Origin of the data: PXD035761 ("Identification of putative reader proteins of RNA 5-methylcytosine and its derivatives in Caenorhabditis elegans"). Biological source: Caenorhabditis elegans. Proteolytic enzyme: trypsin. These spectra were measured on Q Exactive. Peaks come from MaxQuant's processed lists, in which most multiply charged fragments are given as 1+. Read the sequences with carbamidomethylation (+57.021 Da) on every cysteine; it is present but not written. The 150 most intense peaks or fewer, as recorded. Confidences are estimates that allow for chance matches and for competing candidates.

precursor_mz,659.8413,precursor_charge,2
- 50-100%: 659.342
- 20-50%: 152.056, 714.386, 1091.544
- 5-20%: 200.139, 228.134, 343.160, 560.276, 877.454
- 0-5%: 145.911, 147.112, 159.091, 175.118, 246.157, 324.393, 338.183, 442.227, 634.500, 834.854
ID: NLDVYPNISQR 0.99
Elemental formula: C57H91N17O19
Calculated monoisotopic mass: 1317.6677 Da
Intensity explained: 42%
Taxon: Caenorhabditis elegans
Order taken from the database: N1-L2, P6-Q10
Annotation: y1 175.118; a2 200.139; b2 228.134; b3 343.160; b4 442.227; y6 714.386; y7 877.454; y9 1091.544